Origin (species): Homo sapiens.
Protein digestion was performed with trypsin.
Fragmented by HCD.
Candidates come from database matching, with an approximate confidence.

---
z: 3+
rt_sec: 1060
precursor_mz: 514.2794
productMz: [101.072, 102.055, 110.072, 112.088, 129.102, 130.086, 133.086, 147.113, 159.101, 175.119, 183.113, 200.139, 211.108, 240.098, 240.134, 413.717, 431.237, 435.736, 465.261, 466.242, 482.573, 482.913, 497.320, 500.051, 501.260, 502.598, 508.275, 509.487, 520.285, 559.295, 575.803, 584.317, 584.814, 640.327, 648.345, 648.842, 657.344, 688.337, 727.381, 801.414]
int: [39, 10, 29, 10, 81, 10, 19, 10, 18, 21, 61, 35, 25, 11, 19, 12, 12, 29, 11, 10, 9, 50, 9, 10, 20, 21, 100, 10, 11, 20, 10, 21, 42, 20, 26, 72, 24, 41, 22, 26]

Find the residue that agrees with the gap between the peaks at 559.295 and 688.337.
The distance between the peaks is 129.042, which fits the residue mass of glutamate (E), 129.043.

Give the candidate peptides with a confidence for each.
QVQQQKLEQQQR
Assignment confidence: 0.99
Runners-up: none found

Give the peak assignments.
101.072 = a1, 102.055 = imm. E, 112.088 = imm. R-NH3, 175.119 = y1, 200.139 = a2, 211.108 = b2-NH3, 431.237 = y3, 465.261 = y7(2+), 466.242 = b4-H2O, 508.275 = precursor-H2O(3+), 520.285 = y8-H2O(2+), 559.295 = y4, 584.317 = y9-H2O(2+), 584.814 = y9-NH3(2+), 648.345 = y10-H2O(2+), 648.842 = y10-NH3(2+), 657.344 = y10(2+), 688.337 = y5, 801.414 = y6

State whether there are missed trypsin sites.
1, located after K6.

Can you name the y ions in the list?
y1, y3, y4, y5, y6, y7 and y10.

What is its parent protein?
Mediator of RNA polymerase II transcription subunit 25 (MED25, Q71SY5), residues 546 to 557.